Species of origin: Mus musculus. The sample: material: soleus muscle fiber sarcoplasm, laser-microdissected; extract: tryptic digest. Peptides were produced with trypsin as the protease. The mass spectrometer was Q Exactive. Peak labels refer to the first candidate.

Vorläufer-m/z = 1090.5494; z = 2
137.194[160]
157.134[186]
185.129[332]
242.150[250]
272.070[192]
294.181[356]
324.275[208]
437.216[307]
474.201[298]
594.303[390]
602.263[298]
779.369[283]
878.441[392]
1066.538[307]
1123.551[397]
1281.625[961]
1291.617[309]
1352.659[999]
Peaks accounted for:
294.181 y2
594.303 y4
1066.538 y8
1123.551 y9
1281.625 y11
1352.659 y12
185.129 b2
157.134 a2
242.150 internal LQ
474.201 internal C(cam)EIA
Plausible peptides:
1. ALLQC(cam)EIAGTGPFEVNWFK: 90%
PTMs: carbamidomethylation on C5 | Explained intensity: 68% | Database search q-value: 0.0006 | Protein: Titin (Ttn, A2ASS6) | Species: Mus musculus | Neutral mass: 2179.084 Da | Peptide ends: one end was not made by the enzyme